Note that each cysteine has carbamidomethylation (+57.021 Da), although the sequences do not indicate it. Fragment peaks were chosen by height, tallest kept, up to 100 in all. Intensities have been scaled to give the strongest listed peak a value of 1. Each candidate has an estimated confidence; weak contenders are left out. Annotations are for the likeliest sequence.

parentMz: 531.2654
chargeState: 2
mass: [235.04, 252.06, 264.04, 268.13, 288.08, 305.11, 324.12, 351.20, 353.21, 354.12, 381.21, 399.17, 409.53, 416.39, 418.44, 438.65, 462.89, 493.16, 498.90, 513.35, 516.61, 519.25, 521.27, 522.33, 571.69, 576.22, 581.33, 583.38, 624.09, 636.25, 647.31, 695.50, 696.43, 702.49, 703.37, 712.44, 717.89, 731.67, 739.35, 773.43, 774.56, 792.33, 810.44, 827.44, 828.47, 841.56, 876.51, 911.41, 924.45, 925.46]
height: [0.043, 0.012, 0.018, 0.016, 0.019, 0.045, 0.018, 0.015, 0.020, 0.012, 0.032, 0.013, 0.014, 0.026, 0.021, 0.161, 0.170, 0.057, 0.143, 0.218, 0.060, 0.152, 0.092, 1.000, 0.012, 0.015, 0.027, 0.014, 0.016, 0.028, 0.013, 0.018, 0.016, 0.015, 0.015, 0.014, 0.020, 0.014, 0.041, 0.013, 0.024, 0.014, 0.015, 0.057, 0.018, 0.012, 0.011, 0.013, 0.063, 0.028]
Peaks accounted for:
m/z 581.33: y5
m/z 827.44: y7 +MD
m/z 924.45: y8 +P
m/z 462.89: y8++
m/z 235.04: b2 +HP
m/z 522.33: prec-H2O++
m/z 828.47: y7 M+1
m/z 925.46: y8 M+1
Peptide matches:
1) HPMDTEVTK(+4) (99%)
Explained intensity: 48%
Backbone bonds with an ion: 3 of 8
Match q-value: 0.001
Taxon: Homo sapiens
Order not fixed by the main ion series: M3-D4, T5-K9

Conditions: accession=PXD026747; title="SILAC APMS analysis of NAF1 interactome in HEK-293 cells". Taxonomy: Homo sapiens. Experimental condition: strain: Flp-In T-REx 293; material: cells; time: 3 h induction. Digestion protease: trypsin. The peptides were measured on LTQ Orbitrap Elite. Fragment masses are of low resolution, good to about 0.5 m/z.